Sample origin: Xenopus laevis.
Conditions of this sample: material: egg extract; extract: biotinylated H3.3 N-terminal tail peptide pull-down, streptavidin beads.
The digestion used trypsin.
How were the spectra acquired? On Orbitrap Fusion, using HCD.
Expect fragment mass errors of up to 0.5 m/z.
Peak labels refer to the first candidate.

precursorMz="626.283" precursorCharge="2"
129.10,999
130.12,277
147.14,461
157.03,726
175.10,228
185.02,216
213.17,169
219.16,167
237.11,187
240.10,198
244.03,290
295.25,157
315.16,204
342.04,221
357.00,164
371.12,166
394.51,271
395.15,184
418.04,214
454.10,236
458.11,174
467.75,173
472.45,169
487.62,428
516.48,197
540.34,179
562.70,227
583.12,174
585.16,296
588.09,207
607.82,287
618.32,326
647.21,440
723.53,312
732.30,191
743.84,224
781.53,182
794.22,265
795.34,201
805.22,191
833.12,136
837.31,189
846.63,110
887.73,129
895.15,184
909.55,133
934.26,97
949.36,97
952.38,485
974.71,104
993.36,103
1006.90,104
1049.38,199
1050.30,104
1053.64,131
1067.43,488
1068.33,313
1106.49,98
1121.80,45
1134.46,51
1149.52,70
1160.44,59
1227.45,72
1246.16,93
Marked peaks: y1 = 175.10, y3 = 418.04, y5 = 647.21, y6 = 794.22, y7 = 895.15, y8 = 952.38, y9 = 1067.43, b2 = 185.02, b4 = 357.00, b5 = 458.11, y8-H2O = 934.26, a2 = 157.03, y9-H2O or a10 = 1049.38, y9 iso1 = 1068.33
Peptide: ALDGTFNDENR
Reliability: 99%
Could also be: -
Formula: C51H78N16O21
Explained intensity: 30%
Backbone bonds with an ion: 7 of 10
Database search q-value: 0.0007
Order taken from the database: A1-L2, N7-D8, E9-N10